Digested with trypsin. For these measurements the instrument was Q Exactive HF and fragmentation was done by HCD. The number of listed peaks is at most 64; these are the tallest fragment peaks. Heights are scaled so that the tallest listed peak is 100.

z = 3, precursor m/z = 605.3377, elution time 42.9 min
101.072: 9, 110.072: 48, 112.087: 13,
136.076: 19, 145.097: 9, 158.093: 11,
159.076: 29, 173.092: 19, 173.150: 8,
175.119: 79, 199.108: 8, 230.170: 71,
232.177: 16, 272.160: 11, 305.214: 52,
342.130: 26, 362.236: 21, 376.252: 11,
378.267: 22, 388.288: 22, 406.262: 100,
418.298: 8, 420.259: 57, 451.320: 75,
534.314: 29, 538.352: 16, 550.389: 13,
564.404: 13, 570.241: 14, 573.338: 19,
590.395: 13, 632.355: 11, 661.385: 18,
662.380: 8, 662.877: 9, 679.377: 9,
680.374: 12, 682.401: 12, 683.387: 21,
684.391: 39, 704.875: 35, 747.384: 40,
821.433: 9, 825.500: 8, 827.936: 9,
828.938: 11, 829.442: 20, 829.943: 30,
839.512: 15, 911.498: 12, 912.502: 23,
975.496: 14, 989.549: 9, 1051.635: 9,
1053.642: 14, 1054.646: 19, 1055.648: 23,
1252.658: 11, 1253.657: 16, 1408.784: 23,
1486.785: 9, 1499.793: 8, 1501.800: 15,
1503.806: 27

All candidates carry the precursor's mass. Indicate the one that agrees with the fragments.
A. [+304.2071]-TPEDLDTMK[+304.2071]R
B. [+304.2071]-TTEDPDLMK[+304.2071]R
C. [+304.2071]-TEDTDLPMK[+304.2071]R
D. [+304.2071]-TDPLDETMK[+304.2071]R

A.

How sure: 0.99
Assignments:
112.087 → immonium R-NH3
158.093 → y1-NH3
175.119 → y1
305.214 → intact tag
342.130 → internal PED
378.267 → a1
406.262 → b1
420.259 → y4^2
534.314 → y6^2
570.241 → internal PEDLD
590.395 → y2-NH3
632.355 → b3
704.875 → y9^2
747.384 → b4
839.512 → y4
975.496 → b6